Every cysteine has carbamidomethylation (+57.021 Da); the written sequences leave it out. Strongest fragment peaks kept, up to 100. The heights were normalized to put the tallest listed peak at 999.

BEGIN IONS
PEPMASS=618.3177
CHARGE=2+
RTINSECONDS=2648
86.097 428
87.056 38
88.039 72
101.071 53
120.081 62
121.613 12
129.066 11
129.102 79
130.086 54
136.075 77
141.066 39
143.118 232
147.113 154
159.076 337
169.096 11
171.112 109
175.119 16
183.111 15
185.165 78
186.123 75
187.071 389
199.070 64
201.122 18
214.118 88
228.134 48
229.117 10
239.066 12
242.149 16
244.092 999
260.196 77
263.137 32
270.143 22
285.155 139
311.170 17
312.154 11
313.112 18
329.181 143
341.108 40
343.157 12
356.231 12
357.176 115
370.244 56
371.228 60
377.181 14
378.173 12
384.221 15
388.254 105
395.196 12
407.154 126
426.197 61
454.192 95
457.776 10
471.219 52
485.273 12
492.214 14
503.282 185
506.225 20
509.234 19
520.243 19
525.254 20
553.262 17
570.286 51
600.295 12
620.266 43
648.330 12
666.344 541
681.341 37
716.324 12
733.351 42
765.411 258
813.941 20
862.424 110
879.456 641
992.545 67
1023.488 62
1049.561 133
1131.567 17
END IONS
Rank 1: DAGLNVYDQIK 0.99
Modifications: none; Formula: C54H86N14O19; Monoisotopic mass: 1234.6194 Da; Intensity explained: 89%; Measured neutral mass: 1234.621 Da; Residues the ladder does not order: D1-A2
Annotation: {"imm. L/I": 86.097, "imm. N": 87.056, "a1": 88.039, "imm. Q": 101.071, "int AG": 129.066, "y1-H2O": 129.102, "y1-NH3": 130.086, "imm. Y": 136.075, "int GL-CO": 143.118, "y1": 147.113, "a2": 159.076, "int GL": 171.112, "int NV-CO": 186.123, "b2": 187.071, "int NV": 214.118, "int LN": 228.134, "int QI": 242.149, "b3": 244.092, "y2": 260.196, "int VY": 263.137, "int GLN": 285.155, "a4": 329.181, "b4": 357.176, "y3-H2O": 370.244, "y3-NH3": 371.228, "int NVY": 377.181, "int GLNV": 384.221, "y3": 388.254, "int YDQ": 407.154, "b5-NH3": 454.192, "b5": 471.219, "y4-H2O": 485.273, "y4": 503.282, "int VYDQ": 506.225, "b6-NH3": 553.262, "b6": 570.286, "y5-H2O": 648.330, "y5": 666.344, "b7-NH3": 716.324, "b7": 733.351, "y6": 765.411, "y7-NH3": 862.424, "y7": 879.456, "y8": 992.545, "y9": 1049.561}

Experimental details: Protease for the digest: trypsin.